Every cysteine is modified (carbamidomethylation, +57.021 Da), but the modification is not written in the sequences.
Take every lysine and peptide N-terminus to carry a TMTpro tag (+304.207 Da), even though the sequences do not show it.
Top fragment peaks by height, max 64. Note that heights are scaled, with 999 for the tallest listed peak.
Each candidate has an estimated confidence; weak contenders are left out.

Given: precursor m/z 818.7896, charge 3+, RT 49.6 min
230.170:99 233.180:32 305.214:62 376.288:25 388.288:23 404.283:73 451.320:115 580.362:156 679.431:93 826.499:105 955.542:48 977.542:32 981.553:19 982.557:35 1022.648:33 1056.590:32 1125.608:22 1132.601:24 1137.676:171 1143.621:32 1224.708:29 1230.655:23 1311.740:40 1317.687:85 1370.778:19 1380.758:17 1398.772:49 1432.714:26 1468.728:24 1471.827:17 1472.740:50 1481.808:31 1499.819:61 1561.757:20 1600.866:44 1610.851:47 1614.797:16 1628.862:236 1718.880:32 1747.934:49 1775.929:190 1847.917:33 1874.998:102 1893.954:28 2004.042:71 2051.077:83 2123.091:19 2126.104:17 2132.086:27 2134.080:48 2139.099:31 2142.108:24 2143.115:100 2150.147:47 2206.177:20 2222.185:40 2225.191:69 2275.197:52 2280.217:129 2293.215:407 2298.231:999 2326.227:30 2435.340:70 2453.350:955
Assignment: VGKEDSSSTEFVEK [near certain, 99%]
PTMs: only the fixed ones | Calculated monoisotopic mass: 2453.3471 Da | Error: -0.1 ppm | Cleavages seen: 12 of 13 | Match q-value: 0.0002
Peak identities: 1628.862 = b_10, 1775.929 = b_11, 1137.676 = b_5, 580.362 = y_2, 451.320 = y_1, 826.499 = y_4, 1874.998 = b_12, 679.431 = y_3, 1317.687 = y_9, 2051.077 = y_13, 404.283 = b_1, 2004.042 = b_13, 305.214 = cleaved tag, 1499.819 = b_9, 1398.772 = b_8, 1747.934 = a_11, 955.542 = y_5, 1610.851 = b_10-18, 1600.866 = a_10, 1311.740 = b_7, 1022.648 = b_4, 1143.621 = y_7, 1056.590 = y_6, 1481.808 = b_9-18, 1224.708 = b_6, 1432.714 = y_10, 376.288 = a_1, 1230.655 = y_8, 1125.608 = y_7-18, 1561.757 = y_11, 1370.778 = a_8, 1471.827 = a_9, 1380.758 = b_8-18

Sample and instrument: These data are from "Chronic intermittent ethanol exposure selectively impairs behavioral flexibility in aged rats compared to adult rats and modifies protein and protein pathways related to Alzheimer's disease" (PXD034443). The analysed material came from Rattus norvegicus. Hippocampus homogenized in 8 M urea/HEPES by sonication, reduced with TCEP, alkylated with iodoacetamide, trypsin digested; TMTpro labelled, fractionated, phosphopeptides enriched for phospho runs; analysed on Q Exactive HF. Sample details: material: hippocampus; time: young adult (8 weeks old at start); tmt mix: ethanol gavage and water gavage rats; fraction: 23. The digestion used trypsin. Spectra from Q Exactive HF.